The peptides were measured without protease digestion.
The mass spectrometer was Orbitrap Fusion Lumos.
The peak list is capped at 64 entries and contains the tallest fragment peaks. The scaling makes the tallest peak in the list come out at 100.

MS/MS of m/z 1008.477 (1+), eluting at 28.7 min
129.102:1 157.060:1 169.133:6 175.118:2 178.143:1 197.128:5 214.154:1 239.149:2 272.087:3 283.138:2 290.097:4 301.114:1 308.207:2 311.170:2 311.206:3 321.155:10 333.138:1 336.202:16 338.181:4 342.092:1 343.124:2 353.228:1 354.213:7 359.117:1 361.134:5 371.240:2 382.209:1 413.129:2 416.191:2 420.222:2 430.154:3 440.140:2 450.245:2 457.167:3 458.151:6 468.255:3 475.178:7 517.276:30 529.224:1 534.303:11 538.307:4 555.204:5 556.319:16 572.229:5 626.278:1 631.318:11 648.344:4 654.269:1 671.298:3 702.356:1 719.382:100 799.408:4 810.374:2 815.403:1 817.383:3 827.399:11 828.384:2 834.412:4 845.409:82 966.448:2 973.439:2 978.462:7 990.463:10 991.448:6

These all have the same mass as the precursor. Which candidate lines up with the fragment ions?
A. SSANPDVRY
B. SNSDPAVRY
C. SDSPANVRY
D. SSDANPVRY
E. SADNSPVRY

The peptide is SSDANPVRY (D).

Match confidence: firm, 99%
Ion assignments: 169.133 = int PV-CO; 197.128 = int PV; 283.138 = int ANP; 290.097 = b_3; 301.114 = int DAN; 311.170 = int NPV; 333.138 = a_4; 338.181 = y_2; 343.124 = b_4-H2O; 353.228 = int PVR; 361.134 = b_4; 382.209 = int ANPV; 457.167 = b_5-H2O; 458.151 = b_5-NH3; 475.178 = b_5; 517.276 = y_4-NH3; 534.303 = y_4; 555.204 = b_6-NH3; 572.229 = b_6; 631.318 = y_5-NH3; 648.344 = y_5; 654.269 = b_7-NH3; 671.298 = b_7; 702.356 = y_6-NH3; 719.382 = y_6; 799.408 = a_8; 810.374 = b_8-NH3; 817.383 = y_7-NH3; 827.399 = b_8; 834.412 = y_7; 990.463 = p-H2O; 991.448 = p-NH3